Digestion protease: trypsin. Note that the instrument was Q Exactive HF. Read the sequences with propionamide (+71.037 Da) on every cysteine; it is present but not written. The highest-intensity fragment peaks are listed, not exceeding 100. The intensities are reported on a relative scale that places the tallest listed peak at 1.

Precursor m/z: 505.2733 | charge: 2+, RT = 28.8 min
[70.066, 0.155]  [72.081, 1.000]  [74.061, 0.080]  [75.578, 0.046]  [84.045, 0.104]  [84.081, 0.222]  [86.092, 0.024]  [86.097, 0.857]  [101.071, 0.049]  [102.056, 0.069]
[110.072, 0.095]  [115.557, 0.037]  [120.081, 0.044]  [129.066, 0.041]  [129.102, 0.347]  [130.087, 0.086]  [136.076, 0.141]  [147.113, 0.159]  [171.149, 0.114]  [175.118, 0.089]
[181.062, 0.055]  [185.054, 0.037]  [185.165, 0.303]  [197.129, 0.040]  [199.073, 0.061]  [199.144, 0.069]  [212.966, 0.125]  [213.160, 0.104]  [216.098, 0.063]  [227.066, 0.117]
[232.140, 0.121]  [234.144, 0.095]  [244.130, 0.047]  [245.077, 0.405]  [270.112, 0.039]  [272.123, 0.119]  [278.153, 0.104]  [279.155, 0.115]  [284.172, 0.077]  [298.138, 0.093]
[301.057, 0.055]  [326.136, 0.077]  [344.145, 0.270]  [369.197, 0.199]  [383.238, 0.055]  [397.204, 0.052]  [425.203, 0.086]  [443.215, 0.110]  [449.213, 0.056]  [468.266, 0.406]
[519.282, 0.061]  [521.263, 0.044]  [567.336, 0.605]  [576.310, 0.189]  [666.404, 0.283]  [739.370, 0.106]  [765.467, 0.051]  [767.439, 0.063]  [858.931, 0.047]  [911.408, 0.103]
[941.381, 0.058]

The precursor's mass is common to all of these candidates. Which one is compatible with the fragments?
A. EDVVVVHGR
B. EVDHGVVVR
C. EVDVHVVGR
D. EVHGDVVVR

A. Looking at matched b and y ions, we get 12 for A, 3 for B, 7 for C and 1 for D.

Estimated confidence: 99%
Fragment assignments: 72.08 immonium V | 84.05 immonium E-H2O | 102.06 a1 | 110.07 immonium H | 171.15 internal VV-CO | 175.12 y1 | 199.14 internal VV | 227.07 b2-H2O | 232.14 y2 | 245.08 b2 | 284.17 y5++ | 326.14 b3-H2O | 344.15 b3 | 369.20 y3 | 383.24 y7++ | 425.20 b4-H2O | 443.22 b4 | 468.27 y4 | 567.34 y5 | 666.40 y6 | 765.47 y7